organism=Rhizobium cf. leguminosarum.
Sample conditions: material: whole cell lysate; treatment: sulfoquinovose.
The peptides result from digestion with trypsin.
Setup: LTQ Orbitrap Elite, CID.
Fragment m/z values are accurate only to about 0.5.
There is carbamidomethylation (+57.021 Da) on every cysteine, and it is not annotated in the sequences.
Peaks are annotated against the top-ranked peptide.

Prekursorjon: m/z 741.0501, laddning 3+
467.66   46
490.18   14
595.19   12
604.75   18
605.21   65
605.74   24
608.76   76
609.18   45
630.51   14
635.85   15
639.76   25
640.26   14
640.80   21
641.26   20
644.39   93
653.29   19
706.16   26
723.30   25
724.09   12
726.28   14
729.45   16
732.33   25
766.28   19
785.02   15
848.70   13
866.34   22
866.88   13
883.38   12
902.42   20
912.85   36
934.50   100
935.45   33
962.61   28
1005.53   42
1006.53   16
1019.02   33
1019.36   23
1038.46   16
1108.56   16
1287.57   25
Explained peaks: y6 at 490.18; y7 +Y at 653.29; y8 +I at 766.28; y10 +PA at 934.50; y10++ at 467.66; y11 +A at 1005.53; y18++ at 902.42; b4 at 605.21; b10++ at 608.76; b11 +A at 1287.57; b11++ at 644.39; b14++ +PAI at 785.02; b15++ +Y at 866.34; b20++ at 1038.46; y10 isotope at 935.45; y11 isotope at 1006.53
Rank 1: RDFWLAEANLAPAIYGGGATK
Est. probability: 90%
Mods: none
Precursor mass error: -1.9 ppm
Backbone bonds with an ion: 8 of 20
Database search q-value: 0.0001
Residues whose order the peaks leave open: R1-F3, L5-L10, P12-A13, G16-T20